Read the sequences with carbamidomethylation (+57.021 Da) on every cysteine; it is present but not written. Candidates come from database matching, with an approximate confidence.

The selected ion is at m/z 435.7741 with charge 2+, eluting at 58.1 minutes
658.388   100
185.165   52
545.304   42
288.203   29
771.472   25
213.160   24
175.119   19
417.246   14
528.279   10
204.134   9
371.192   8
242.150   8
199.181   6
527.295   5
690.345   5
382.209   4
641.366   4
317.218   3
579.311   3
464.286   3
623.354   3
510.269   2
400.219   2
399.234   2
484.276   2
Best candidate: VLLQELR (99%)
Modifications: none
Mass error: +0.2 ppm
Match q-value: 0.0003
Neutral mass: 869.534 Da
Order not shown by the fragments: none
Fragment assignments: 175.119 y1; 185.165 a2; 213.160 b2; 242.150 internal LQ; 288.203 y2; 371.192 internal LQE; 399.234 y3-H2O; 400.219 y3-NH3; 417.246 y3; 484.276 internal LLQE; 527.295 y4-H2O; 528.279 y4-NH3; 545.304 y4; 641.366 y5-NH3; 658.388 y5; 771.472 y6

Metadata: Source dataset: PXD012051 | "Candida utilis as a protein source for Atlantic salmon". The sample is from Salmo salar. The proteins had been digested by trypsin. Analysis was carried out on Q Exactive.